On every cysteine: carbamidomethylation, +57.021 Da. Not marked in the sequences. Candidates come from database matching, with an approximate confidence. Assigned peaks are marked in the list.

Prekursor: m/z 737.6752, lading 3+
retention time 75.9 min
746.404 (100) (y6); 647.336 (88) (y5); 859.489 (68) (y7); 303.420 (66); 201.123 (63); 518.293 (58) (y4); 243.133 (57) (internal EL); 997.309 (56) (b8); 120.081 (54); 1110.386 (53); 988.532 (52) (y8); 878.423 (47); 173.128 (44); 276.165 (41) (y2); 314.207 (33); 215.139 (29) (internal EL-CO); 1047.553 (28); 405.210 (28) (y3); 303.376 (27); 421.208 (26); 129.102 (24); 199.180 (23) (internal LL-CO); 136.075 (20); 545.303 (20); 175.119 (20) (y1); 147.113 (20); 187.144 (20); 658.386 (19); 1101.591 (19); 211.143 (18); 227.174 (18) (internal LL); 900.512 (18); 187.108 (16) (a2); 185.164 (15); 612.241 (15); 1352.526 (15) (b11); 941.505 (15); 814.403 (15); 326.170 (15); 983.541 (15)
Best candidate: VDM(ox)M(ox)DDEELLELVELETR
Est. probability: 99%
PTMs: oxidation on M3 and oxidation on M4; Monoisotopic mass: 2209.9970 Da; Mass error: +3.0 ppm; Matched intensity: 49%; Bonds covered: 9 of 17; Observed mass: 2210.004 Da; Residues the ladder does not order: V1-E8

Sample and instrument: Digest: trypsin. Method used for fragmentation: HCD.